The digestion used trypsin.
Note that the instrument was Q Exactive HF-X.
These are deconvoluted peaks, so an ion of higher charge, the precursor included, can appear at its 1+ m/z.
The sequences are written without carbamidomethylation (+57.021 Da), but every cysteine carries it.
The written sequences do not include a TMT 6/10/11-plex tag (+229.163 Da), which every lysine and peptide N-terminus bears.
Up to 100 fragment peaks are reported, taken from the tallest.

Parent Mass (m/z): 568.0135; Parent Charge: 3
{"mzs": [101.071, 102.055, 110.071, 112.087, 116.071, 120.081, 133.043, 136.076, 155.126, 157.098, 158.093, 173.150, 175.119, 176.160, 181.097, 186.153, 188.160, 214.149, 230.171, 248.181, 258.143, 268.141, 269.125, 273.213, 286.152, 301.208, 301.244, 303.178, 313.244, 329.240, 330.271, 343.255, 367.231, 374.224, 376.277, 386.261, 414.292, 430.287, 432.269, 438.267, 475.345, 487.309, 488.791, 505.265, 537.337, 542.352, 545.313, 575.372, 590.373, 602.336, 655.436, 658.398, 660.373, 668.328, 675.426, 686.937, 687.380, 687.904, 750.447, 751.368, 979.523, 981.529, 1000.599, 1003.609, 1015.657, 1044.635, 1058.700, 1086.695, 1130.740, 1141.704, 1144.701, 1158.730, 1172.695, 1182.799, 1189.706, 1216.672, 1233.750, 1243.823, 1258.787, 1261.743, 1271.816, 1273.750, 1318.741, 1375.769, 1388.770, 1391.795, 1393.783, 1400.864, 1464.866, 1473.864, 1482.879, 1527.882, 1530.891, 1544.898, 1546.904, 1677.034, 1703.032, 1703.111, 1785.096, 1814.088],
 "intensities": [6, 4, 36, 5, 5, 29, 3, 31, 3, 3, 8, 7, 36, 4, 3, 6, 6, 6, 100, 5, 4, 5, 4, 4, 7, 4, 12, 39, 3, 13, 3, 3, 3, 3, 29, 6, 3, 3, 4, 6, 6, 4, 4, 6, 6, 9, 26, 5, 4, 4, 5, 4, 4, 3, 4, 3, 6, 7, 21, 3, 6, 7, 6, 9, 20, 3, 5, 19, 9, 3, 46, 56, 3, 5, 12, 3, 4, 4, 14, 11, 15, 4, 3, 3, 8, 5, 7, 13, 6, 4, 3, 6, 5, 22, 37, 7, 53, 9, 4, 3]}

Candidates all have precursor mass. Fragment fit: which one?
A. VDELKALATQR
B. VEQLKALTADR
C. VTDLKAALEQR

C, VTDLKAALEQR. b and y ions that find a matching peak: 4 for A, 4 for B and 10 for C.

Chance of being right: 99%
Fragment ions: imm(Q) 101.071; imm(E) 102.055; imm(R-NH3) 112.087; y1-NH3 158.093; y1 175.119; intact tag 230.171; y2-NH3 286.152; a1 301.244; y2 303.178; b1 329.240; b2 430.287; b3 545.313; b4 658.398; y6 687.380; b5 1015.657; y7 1044.635; a6 1058.700; b6 1086.695